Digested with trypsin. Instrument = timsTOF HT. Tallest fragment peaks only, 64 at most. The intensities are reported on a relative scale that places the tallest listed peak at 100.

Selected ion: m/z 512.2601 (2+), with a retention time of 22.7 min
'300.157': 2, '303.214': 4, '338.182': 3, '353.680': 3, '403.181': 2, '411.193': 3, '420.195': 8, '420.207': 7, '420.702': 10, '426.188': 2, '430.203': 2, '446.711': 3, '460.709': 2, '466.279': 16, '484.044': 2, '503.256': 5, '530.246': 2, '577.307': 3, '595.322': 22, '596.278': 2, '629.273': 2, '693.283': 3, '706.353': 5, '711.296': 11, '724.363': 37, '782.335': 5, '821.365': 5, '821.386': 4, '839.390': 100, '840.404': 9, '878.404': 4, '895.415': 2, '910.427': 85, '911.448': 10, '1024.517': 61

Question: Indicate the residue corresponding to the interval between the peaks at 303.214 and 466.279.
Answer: Between the peaks lies a gap of 163.065, matching tyrosine (Y), for which the residue mass is 163.063.

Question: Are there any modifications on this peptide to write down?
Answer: Nope.

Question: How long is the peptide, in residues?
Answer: Length: 8 residues.

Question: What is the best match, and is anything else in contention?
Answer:
* LADEEYRK: 99%

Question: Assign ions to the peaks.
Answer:
303.214,y2
466.279,y3
595.322,y4
724.363,y5
839.390,y6
420.195,y6++
910.427,y7
300.157,b3
577.307,y4-H2O
706.353,y5-H2O
353.680,y5-H2O++
821.386,y6-H2O
446.711,y7-H2O++
411.193,b4-H2O
430.203,b7-H2O++
503.256,parent-H2O++

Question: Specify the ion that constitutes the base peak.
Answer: The identity of the m/z 839.390 peak is y6: the last 6 residues (DEEYRK), charge 1+.

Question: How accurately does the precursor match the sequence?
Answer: With a calculated m/z of 512.2589, the error comes to +2.3 ppm.

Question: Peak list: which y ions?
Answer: y2, y3, y4, y5, y6 and y7.

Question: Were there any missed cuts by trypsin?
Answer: 1: after R7.